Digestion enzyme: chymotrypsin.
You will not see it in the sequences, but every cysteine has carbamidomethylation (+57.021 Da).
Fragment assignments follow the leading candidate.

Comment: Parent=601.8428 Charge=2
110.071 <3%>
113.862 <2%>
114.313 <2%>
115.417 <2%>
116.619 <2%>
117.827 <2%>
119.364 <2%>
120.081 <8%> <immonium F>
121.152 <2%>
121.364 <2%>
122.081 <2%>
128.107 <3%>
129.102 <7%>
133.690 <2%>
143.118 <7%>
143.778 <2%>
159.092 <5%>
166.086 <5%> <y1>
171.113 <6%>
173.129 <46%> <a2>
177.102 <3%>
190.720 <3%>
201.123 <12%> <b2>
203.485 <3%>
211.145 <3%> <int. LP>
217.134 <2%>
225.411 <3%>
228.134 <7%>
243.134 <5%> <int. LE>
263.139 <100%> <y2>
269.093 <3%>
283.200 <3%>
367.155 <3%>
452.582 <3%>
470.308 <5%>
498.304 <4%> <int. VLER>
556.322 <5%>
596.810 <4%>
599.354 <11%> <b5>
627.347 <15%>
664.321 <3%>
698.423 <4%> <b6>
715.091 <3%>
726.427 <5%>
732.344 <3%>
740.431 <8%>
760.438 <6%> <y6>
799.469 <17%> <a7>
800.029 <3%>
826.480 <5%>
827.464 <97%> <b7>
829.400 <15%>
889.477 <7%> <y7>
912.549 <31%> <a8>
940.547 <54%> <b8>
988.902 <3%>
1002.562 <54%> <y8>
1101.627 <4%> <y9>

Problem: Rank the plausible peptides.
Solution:
1. TVLERVELPF: very high, 99%

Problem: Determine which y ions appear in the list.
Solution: y1, y2, y6, y7, y8 and y9.

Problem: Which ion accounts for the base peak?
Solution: Assignment for m/z 263.139: y2, i.e. the last 2 residues (PF), charge 1+.

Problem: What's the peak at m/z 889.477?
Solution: m/z 889.477 = y7; the last 7 residues (ERVELPF), charge 1+.